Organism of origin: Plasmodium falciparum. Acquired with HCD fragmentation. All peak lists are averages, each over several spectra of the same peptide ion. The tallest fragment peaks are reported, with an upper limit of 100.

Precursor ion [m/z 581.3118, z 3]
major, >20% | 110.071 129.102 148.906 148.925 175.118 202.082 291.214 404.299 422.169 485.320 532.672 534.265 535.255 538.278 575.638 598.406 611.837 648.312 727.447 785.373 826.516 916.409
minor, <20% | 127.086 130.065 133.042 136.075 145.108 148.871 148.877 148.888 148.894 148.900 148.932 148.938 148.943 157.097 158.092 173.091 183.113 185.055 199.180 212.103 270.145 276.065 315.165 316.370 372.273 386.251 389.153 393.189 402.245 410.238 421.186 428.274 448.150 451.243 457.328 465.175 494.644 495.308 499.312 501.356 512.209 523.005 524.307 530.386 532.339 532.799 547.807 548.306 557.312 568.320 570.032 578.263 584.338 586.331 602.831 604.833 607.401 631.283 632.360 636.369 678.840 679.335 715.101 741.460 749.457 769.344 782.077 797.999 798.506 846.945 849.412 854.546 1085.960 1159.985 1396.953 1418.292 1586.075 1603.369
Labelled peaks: {"imm(H)": 110.07, "tag ion": 145.11, "y1-17": 158.09, "y1": 175.12, "b2": 386.25, "y6^2": 393.19, "y3": 421.19, "a3": 457.33, "b3": 485.32, "y4": 534.27, "b8^2": 547.81, "p-17^3": 575.64, "b4": 598.41, "b9^2": 604.83, "y5-17": 631.28, "y5": 648.31, "y11^2": 678.84, "y11^2 13C": 679.34, "b5": 727.45, "y6": 785.37, "b6": 826.52, "y7": 916.41}
Interpretation: [+144.1021]-QLVLEVMHNLMDR, 99%
Chemical formula: C72[13C]3H128N21[15N]O21S2; Explained intensity: 37%; Backbone bonds with an ion: 10 of 12; Stretches of unproven order: Q1-L2, M11-D12